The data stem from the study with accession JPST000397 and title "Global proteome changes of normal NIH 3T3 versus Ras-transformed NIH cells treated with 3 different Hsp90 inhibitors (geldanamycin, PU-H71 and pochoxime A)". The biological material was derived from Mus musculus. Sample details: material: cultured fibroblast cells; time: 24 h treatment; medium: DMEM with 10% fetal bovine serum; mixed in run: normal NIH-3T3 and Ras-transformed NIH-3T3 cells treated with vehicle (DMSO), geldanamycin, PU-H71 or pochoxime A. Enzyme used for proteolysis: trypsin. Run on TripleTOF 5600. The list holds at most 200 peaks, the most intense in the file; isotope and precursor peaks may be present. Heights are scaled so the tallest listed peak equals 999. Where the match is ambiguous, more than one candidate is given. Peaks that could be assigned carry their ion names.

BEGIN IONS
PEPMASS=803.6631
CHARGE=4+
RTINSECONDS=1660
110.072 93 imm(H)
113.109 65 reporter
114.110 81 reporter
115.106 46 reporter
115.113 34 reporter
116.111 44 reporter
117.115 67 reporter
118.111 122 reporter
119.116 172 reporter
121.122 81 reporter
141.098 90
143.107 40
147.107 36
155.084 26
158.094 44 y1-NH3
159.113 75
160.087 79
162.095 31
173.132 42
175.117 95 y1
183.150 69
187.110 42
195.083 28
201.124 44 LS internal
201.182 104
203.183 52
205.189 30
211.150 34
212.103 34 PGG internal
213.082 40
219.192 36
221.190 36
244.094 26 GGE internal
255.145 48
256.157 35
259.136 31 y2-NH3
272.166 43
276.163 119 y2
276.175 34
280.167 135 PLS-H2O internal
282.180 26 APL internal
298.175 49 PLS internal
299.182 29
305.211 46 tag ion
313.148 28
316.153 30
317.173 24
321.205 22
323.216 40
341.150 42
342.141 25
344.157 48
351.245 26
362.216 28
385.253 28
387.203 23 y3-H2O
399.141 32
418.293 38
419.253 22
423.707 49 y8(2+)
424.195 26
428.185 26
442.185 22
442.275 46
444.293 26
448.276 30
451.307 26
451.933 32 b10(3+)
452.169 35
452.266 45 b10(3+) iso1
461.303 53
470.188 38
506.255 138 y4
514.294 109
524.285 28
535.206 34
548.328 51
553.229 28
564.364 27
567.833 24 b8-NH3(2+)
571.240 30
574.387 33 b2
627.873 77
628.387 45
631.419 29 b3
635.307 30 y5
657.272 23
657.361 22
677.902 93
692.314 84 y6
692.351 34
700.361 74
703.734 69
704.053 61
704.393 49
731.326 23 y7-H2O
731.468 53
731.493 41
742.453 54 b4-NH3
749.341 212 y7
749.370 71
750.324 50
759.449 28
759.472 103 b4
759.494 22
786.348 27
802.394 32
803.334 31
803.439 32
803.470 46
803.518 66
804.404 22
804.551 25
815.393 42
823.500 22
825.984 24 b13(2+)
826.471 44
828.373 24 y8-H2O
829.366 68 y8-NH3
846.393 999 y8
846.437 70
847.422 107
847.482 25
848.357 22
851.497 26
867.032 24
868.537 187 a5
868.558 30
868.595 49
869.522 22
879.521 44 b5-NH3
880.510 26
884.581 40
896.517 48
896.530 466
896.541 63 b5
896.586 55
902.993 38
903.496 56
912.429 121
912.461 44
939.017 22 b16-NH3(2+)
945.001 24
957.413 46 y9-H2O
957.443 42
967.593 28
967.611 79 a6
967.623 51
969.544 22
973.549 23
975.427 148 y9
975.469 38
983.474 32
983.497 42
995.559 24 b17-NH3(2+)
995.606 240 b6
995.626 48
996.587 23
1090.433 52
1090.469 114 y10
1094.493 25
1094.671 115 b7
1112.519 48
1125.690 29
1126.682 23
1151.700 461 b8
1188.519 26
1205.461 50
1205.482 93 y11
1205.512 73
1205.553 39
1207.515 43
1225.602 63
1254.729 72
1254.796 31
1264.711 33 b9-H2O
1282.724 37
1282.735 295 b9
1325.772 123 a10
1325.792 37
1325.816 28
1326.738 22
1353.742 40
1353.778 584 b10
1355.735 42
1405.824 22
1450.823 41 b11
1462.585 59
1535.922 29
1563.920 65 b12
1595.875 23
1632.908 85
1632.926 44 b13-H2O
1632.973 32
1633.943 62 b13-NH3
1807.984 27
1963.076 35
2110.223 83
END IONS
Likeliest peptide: (itraq8)-RLGQHVVGMAPLSVGSLDDEPGGETETR, very strong, 99%
PTMs: an iTRAQ 8-plex tag on the N-terminus
Chemical formula: C128[13C]7H223N40[15N]O47S
Calculated monoisotopic mass: 3210.6246 Da
Error: -0.4 ppm
Intensity explained: 51%
Protein: Elongation factor Ts, mitochondrial (Tsfm, Q9CZR8)
Protein's organism: Mus musculus
Order taken from the database: R1-L2, V14-L17, T25-E26